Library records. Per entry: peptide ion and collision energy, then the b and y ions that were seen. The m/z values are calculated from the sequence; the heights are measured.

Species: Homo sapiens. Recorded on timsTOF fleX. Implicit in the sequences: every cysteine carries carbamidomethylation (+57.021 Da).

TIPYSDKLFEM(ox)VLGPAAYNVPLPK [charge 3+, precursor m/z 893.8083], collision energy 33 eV
830.477 66 y7
889.955 92 b16++
901.514 14 y8
938.008 84 y17++
972.551 80 y9
1007.006 86 b18++
1059.569 70 y19++
1065.562 53 b9
1069.604 100 y10
1126.625 15 y11

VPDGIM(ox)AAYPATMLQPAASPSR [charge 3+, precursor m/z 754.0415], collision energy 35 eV
685.363 16 y7
771.371 59 b8
813.421 21 y8
816.414 62 y16++
926.505 59 y9
934.434 87 b9
1102.524 20 b11
1158.594 100 y11

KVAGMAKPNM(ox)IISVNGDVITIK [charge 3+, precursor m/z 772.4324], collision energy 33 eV
815.448 37 y15++
859.488 13 y8
871.950 8 b17++
879.495 15 y16++
897.497 51 b9
915.014 41 y17++
958.557 36 y9
978.026 44 b19++
980.534 41 y18++
1009.045 10 y19++
1028.550 41 b20++
1044.563 100 y20++
1045.589 39 y10
1085.092 36 b21++
1094.097 55 y21++
1158.673 20 y11
1270.701 7 b12

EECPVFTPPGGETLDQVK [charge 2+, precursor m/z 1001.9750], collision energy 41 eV
762.313 90 b6
832.441 100 y7
863.360 84 b7
1043.537 59 y10
1140.589 96 y11

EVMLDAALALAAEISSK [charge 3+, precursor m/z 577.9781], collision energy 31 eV
705.378 56 y7
818.462 28 y8
843.428 52 b8
889.499 100 y9
914.465 34 b9
1002.583 28 y10
1027.549 63 b10

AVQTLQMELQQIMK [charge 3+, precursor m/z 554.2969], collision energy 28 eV
647.354 53 y5
889.481 40 y7
901.445 14 b8
1020.522 100 y8
1148.580 51 y9

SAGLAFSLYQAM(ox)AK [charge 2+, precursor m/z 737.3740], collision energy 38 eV
840.428 21 y7
910.467 42 b9
927.460 100 y8
1074.529 77 y9
1145.566 45 y10

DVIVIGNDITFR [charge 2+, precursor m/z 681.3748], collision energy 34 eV
822.410 35 y7
826.430 6 b8
935.495 46 y8
939.515 5 b9
1034.563 100 y9
1147.647 11 y10